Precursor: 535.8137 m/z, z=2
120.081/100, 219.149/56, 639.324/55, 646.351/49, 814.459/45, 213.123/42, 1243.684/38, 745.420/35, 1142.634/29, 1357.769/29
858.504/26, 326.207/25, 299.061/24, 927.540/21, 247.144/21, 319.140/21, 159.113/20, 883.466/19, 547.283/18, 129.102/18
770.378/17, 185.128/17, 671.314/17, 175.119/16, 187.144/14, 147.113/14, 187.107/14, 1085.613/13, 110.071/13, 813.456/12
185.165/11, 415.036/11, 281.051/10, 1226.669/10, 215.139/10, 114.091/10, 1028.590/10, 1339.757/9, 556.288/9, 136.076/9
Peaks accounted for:
114.09,a1
175.12,y1
185.13,a2
213.12,b2
326.21,b3
547.28,y5
646.35,y6
745.42,y7
858.50,y8
Ranked matches:
  (+42.01)-VALVVVTGDR, very likely
Modifications: acetylation on the N-terminus; Molecular formula: C47H83N13O15; Mass error: -0.3 ppm; Bonds covered: 5 of 9; Measured neutral mass: 1069.613 Da; Order not shown by the fragments: V1-A2, V6-D9

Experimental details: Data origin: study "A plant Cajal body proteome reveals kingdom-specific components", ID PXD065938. Derived from Nicotiana benthamiana. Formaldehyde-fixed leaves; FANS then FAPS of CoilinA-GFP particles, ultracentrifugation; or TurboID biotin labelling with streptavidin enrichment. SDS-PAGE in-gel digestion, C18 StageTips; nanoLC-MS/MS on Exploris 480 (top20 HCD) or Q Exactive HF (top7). The peptides result from digestion with trypsin. These are deconvoluted peaks, so an ion of higher charge, the precursor included, can appear at its 1+ m/z.